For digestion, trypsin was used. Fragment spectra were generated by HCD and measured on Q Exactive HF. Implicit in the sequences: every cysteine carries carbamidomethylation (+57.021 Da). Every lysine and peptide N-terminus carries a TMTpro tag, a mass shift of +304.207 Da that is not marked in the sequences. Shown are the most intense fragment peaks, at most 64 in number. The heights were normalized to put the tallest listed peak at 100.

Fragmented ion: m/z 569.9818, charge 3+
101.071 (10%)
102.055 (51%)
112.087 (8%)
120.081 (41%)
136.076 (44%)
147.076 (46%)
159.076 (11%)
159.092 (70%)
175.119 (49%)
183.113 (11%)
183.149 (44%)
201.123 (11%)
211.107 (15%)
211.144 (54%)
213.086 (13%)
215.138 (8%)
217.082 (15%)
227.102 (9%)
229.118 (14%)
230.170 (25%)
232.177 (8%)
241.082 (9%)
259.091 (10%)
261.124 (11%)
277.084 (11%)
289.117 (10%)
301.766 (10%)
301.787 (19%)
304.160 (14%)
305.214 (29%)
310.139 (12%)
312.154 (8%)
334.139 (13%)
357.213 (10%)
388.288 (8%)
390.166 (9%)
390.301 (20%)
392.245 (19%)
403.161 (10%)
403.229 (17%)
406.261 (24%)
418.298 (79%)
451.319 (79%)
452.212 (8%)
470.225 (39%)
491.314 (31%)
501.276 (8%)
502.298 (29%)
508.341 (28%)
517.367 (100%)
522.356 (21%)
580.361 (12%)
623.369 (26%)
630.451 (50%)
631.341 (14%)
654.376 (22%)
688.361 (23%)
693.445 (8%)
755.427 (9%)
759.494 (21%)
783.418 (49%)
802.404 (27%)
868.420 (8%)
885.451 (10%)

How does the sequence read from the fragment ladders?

Taking the precursor at m/z 569.9818 with its charge of 3+, we get a neutral mass of 1706.924 Da.

From the C-terminus, the y series, with water plus one proton (19.018) as its origin:
y1 175.119: +156.101 = R
y2 304.160: +129.041 = E
y3 403.229: +99.069 = V
y4 502.298: +99.069 = V
y5 631.341: +129.043 = E
y6 688.361: +57.020 = G
y7 802.404: +114.043 = N
From the last y ion to the whole peptide (MH+): 905.53 = an unresolved gap

Take a proton (1.007) as the start and read the b series from the N-terminus:
b1 418.298: +417.291 = L/I with the terminal +304.21
b2 517.367: +99.069 = V
b3 630.451: +113.084 = L/I
b4 759.494: +129.043 = E

b 759.494 plus y 802.404 differs from the neutral mass plus two protons by 147.04 = M(+15.99)

The match is the peptide LVLEM(ox)NGEVVER. Its calculated mass is 1706.920 Da. The mass differences alone cannot distinguish L from I.

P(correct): 99%
Identified fragments:
E immonium 102.055
R-NH3 immonium 112.087
y1 175.119
y2 304.160
cleaved tag 305.214
internal LEM(ox) 390.166
a1 390.301
y3 403.229
b1 418.298
y4 502.298
b2 517.367
b3 630.451
y5 631.341
y6 688.361
b4 759.494
y7 802.404